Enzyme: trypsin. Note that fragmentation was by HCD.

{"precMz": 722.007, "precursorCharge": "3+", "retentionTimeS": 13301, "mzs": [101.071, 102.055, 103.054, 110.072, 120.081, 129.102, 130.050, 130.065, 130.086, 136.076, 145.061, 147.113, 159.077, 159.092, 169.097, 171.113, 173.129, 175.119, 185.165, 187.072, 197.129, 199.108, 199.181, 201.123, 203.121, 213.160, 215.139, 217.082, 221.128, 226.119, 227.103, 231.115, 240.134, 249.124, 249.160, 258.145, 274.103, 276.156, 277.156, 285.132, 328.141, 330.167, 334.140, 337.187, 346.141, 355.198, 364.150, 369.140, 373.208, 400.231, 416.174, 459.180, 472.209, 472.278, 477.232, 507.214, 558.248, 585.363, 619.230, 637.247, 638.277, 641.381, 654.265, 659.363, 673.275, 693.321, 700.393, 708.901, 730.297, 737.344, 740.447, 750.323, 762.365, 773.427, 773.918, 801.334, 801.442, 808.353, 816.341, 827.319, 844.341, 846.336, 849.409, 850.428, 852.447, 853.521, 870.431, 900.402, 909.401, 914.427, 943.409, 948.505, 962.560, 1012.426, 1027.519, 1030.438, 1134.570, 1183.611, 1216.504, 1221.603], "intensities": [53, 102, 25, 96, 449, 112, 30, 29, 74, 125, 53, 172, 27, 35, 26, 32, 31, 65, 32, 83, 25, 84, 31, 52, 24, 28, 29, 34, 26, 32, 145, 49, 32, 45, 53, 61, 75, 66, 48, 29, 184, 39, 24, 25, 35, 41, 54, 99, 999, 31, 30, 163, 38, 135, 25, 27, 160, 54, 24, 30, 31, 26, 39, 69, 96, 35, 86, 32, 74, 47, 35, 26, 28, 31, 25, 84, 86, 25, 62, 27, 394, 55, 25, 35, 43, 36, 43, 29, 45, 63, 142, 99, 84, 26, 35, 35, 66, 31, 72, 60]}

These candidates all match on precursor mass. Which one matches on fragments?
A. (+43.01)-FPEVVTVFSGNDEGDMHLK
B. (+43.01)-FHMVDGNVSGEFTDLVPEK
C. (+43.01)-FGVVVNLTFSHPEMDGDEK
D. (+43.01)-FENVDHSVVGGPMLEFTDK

B, (+43.01)-FHMVDGNVSGEFTDLVPEK. The number of matched b and y ions is 2 for A, 20 for B, 3 for C and 1 for D.

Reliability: 0.99
Marked peaks: {"102.055": "immonium E", "110.072": "immonium H", "120.081": "immonium F", "129.102": "y1-H2O", "130.086": "y1-NH3", "145.061": "int. SG", "147.113": "y1", "159.077": "int. GE-CO", "185.165": "int. LV-CO", "187.072": "int. GE", "197.129": "int. VP", "199.108": "int. PE-CO", "203.121": "int. MV-CO", "213.160": "int. LV", "217.082": "int. TD", "221.128": "int. FT-CO", "227.103": "int. PE", "231.115": "int. MV", "249.124": "int. FT", "258.145": "y2-H2O", "274.103": "int. SGE", "276.156": "y2", "328.141": "b2", "330.167": "int. TDL", "334.140": "int. GEF", "346.141": "int. MVD", "355.198": "y3-H2O", "364.150": "int. FTD", "373.208": "y3", "459.180": "b3", "472.209": "b8++", "472.278": "y4", "477.232": "int. FTDL", "507.214": "b9-NH3++", "558.248": "b4", "585.363": "y5", "673.275": "b5", "700.393": "y6", "730.297": "b6", "801.442": "y7", "816.341": "a7", "827.319": "b7-NH3", "844.341": "b7", "943.409": "b8", "948.505": "y8", "1012.426": "b9-H2O", "1030.438": "b9", "1134.570": "y10", "1216.504": "b11", "1221.603": "y11"}